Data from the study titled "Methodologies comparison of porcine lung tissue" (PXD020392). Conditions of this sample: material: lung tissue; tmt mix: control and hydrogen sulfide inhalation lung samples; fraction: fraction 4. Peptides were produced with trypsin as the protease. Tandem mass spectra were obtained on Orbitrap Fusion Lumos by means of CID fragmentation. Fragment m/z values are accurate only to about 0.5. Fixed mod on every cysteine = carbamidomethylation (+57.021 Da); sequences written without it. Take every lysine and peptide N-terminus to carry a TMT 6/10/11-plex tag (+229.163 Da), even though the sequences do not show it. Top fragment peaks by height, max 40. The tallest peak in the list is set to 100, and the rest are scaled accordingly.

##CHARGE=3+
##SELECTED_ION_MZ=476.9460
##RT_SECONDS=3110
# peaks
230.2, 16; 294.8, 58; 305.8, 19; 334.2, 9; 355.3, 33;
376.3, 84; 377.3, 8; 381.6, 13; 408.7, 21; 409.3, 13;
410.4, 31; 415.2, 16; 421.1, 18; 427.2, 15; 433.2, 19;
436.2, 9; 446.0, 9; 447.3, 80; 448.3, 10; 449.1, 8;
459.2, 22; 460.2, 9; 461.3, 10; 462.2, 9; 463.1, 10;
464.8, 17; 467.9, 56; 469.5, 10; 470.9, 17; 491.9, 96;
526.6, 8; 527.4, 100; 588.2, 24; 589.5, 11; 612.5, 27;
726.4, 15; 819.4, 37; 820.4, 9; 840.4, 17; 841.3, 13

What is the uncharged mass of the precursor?
In daltons, 1427.816, from (m/z − 1.00728) × 3.

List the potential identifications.
SLQFGGYAK
Estimated confidence: high

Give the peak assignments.
y(3)²⁺: 305.8
y(4)²⁺: 334.2
y(1): 376.3
y(1)+i: 377.3
b(5)²⁺: 381.6
b(6)²⁺: 410.4
y(6)²⁺: 436.2
y(2): 447.3
y(2)+i: 448.3
b(7)²⁺: 491.9
b(8)²⁺: 527.4
b(6): 819.4
b(6)+i: 820.4

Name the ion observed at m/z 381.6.
The m/z 381.6 peak is b(5)²⁺, meaning the first 5 residues (SLQFG), charge 2+.